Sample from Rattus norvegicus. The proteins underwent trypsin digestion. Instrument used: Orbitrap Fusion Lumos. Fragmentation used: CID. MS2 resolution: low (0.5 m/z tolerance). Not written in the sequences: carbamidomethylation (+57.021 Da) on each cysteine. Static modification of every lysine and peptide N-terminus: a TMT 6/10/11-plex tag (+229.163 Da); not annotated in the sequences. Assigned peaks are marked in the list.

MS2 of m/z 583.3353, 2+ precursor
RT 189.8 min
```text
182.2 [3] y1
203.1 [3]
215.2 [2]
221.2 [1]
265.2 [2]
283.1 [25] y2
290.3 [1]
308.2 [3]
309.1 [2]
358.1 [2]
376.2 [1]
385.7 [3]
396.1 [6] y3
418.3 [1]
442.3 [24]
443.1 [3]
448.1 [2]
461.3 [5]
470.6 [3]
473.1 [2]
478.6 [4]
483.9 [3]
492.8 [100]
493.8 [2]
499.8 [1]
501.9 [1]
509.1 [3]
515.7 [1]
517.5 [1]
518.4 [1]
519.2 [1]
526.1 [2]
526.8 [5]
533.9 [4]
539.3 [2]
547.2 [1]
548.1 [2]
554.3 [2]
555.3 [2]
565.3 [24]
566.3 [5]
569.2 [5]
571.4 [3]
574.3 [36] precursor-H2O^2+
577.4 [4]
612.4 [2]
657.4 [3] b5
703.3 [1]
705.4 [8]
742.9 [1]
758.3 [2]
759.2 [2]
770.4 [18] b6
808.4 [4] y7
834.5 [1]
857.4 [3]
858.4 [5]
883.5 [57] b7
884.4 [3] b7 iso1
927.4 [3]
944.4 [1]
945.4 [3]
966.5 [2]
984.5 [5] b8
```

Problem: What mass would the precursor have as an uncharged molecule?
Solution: The m/z less the proton mass (1.00728), all multiplied by 2, is 1164.656 Da.

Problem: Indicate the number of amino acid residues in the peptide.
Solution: 9 residues.

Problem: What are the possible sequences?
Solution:
  AGADIIITY (99%)